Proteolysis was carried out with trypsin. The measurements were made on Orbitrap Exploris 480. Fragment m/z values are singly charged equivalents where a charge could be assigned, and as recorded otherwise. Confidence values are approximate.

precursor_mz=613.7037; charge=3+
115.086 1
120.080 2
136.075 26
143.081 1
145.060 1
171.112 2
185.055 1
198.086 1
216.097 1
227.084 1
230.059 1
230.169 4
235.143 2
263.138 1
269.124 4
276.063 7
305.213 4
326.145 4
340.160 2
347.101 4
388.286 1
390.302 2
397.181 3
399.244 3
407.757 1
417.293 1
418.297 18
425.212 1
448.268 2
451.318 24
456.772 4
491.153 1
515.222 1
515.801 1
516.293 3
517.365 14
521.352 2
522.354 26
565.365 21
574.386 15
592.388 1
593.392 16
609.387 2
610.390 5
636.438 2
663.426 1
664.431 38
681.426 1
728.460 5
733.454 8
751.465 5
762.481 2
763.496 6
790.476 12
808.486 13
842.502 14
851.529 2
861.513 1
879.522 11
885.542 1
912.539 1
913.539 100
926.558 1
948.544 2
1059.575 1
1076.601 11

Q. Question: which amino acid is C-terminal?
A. The residue is lysine (K).

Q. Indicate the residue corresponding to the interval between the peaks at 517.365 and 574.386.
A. The gap comes to 57.021. The residue that fits is glycine (G), residue mass 57.021.

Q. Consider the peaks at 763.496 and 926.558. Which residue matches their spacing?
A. The distance between the peaks is 163.062, which fits the residue mass of tyrosine (Y), 163.063.

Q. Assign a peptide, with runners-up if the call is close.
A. [TMTpro]-IVGPGNAYVAAAK[TMTpro], confident

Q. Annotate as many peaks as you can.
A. 913.54 b7, 664.43 y4, 522.35 y2, 136.08 immonium Y, 451.32 y1, 418.30 b1, 593.39 y3, 574.39 b3, 517.37 b2, 842.50 b6, 1076.60 b8, 763.50 y5, 728.46 b5, 269.12 int(PGN), 326.15 int(GPGN), 305.21 cleaved tag, 390.30 a1, 171.11 int(VA), 235.14 int(YV-CO), 340.16 int(PGNA), 263.14 int(YV), 1059.58 b8-NH3, 926.56 y6, 115.09 int(AA-CO), 143.08 int(AA), 885.54 a7

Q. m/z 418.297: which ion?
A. It is b1 at m/z 418.297: the first residue (I), charge 1+.

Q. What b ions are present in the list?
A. b1, b2, b3, b5, b6, b7 and b8.